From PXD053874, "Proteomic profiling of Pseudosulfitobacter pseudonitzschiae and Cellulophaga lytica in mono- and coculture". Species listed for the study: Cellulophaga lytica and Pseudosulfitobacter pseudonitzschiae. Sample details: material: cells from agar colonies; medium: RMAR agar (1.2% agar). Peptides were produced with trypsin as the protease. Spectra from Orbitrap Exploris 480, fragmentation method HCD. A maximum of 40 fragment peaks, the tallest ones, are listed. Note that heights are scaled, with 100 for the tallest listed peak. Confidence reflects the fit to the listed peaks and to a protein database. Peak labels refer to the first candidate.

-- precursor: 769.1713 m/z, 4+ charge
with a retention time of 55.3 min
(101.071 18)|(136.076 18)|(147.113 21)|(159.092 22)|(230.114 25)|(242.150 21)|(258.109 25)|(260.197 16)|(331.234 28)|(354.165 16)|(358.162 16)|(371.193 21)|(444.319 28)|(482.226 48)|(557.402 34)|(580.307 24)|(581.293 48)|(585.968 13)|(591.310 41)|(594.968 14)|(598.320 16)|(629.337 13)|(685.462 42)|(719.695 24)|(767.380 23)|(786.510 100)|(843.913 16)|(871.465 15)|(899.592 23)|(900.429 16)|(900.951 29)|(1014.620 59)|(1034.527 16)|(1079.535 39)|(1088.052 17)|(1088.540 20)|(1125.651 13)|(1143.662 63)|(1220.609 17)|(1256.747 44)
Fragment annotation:
  147.113 y(1) +K
  260.197 y(2) +L
  331.234 y(3) +A
  444.319 y(4) +L
  557.402 y(5) +L
  685.462 y(6) +Q
  786.510 y(7) +T
  899.592 y(8) +L
  1014.620 y(9) +D
  1143.662 y(10) +E
  1256.747 y(11) +I
  258.109 b(2) +QE
  371.193 b(3) +L
  598.320 b(5) +QV
  1125.651 y(10)-H2O
  354.165 b(3)-NH3
  482.226 b(4)-NH3
  580.307 b(5)-H2O
  581.293 b(5)-NH3
  767.380 b(6)-NH3
  843.913 b(14)-H2O++
  900.951 b(15)-NH3++
  1079.535 b(18)-NH3++
  101.071 a(1)
  230.114 a(2)
  242.150 LQ internal
  358.162 IED internal
  136.076 imm. Y
  159.092 imm. W
Suggested sequence: QELQVWYNKDKGNTIIEDLTQLLALK
Estimated confidence: 99%
Mods: none | Monoisotopic mass: 3072.6496 Da | Intensity explained: 81% | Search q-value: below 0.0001 | Protein's organism: Cellulophaga lytica | Measured neutral mass: 3072.656 Da | Stretches of unproven order: Q1-E2, Q4-V5, W6-I15